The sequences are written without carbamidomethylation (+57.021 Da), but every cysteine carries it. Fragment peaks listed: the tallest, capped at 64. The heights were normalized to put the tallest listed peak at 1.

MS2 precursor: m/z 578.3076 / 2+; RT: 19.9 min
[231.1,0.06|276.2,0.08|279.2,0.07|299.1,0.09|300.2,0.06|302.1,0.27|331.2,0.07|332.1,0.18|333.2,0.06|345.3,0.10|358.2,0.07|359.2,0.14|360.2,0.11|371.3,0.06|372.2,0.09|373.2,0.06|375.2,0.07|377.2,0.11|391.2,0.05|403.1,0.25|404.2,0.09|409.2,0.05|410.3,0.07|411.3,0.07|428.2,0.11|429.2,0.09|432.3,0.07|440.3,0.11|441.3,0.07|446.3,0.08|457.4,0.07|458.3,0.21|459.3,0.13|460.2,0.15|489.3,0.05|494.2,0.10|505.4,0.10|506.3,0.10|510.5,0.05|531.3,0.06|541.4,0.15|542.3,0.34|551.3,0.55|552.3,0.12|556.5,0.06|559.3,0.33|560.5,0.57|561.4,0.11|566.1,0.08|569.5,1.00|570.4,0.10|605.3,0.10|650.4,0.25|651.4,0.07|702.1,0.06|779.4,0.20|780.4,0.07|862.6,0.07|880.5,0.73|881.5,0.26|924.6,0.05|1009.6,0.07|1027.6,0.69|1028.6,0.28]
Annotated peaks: y3 +VGR at 331.2 | y4 +Y at 494.2 | y5 +G at 551.3 | y6 +V at 650.4 | y7 +E at 779.4 | y8 +T at 880.5 | y9 +F at 1027.6 | b2 +KF at 276.2 | b3 +T at 377.2 | b4 +E at 506.3 | b5 +V at 605.3 | b8 +GYV at 924.6 | y9-H2O at 1009.6 | b3-H2O at 359.2 | b4-NH3 at 489.3 | p-H2O 2+ at 569.5 | y5 isotope at 552.3 | y6 isotope at 651.4 | y7 isotope at 780.4 | y8 isotope at 881.5 | y9 isotope at 1028.6
ID: KFTEVGYVGR, probability 99%
Modifications: none | Chemical formula: C53H82N14O15 | Error: -6.7 ppm | Matched intensity: 50% | Backbone bonds with an ion: 8 of 9 | From protein: ATP-dependent protease ATPase subunit ClpY (clpY, P39778) | Residues: 87-96 | Organism: Bacillus subtilis | Cleavage: one end was not made by the enzyme

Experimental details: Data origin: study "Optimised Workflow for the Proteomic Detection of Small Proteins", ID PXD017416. The origin of the sample is Bacillus subtilis subsp. subtilis str. 168. Experimental condition: strain: 168 trp+; material: cells (intracellular proteins); extract: Arg-C digest; method: LTQ Orbitrap Elite, CID. The fragments were produced by CID. Fragment m/z values are accurate only to about 0.5.